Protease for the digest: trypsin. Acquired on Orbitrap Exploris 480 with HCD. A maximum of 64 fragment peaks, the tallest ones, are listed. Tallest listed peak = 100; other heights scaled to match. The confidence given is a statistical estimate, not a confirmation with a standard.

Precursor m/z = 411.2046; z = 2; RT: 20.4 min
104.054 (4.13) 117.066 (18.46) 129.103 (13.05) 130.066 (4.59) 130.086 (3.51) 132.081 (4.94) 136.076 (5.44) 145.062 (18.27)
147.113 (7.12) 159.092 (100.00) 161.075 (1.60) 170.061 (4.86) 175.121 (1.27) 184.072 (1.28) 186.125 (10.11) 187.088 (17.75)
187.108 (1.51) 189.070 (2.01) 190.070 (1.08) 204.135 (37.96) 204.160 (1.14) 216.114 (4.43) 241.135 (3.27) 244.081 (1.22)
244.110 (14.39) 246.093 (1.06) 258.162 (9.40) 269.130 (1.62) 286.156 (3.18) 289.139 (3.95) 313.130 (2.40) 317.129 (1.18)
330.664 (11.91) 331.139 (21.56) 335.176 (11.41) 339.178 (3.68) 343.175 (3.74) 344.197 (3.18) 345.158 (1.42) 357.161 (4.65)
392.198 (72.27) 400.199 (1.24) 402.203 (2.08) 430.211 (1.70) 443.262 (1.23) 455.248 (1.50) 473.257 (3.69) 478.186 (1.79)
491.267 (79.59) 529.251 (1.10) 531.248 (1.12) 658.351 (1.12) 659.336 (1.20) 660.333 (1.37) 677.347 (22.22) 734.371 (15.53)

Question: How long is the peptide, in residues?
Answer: Length: 8 residues.

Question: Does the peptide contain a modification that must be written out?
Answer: None to report.

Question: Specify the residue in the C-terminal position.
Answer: K = lysine.

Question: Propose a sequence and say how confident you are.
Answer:
  SGWVGMGK (99%)

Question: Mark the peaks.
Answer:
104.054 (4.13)[M immonium] 117.066 (18.46)[a2] 129.103 (13.05)[y1-H2O] 130.066 (4.59)[?] 130.086 (3.51)[y1-NH3] 132.081 (4.94)[?] 136.076 (5.44)[?] 145.062 (18.27)[b2]
147.113 (7.12)[y1] 159.092 (100.00)[W immonium] 161.075 (1.60)[int GM-CO] 170.061 (4.86)[?] 175.121 (1.27)[?] 184.072 (1.28)[?] 186.125 (10.11)[y2-H2O] 187.088 (17.75)[?]
187.108 (1.51)[y2-NH3] 189.070 (2.01)[int GM] 190.070 (1.08)[?] 204.135 (37.96)[y2] 204.160 (1.14)[?] 216.114 (4.43)[int GW-CO] 241.135 (3.27)[?] 244.081 (1.22)[?]
244.110 (14.39)[int GW] 246.093 (1.06)[int GMG] 258.162 (9.40)[int WV-CO] 269.130 (1.62)[?] 286.156 (3.18)[int WV] 289.139 (3.95)[?] 313.130 (2.40)[b3-H2O] 317.129 (1.18)[?]
330.664 (11.91)[y6-NH3++] 331.139 (21.56)[b3] 335.176 (11.41)[y3] 339.178 (3.68)[y6++] 343.175 (3.74)[int GWV] 344.197 (3.18)[?] 345.158 (1.42)[?] 357.161 (4.65)[?]
392.198 (72.27)[y4] 400.199 (1.24)[int GWVG] 402.203 (2.08)[p-H2O++] 430.211 (1.70)[b4] 443.262 (1.23)[?] 455.248 (1.50)[?] 473.257 (3.69)[?] 478.186 (1.79)[?]
491.267 (79.59)[y5] 529.251 (1.10)[?] 531.248 (1.12)[?] 658.351 (1.12)[?] 659.336 (1.20)[?] 660.333 (1.37)[?] 677.347 (22.22)[y6] 734.371 (15.53)[y7]

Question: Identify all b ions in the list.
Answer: b2, b3 and b4.

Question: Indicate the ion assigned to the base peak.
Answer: m/z: 159.092 | Ion: W immonium | Description: the immonium ion of tryptophan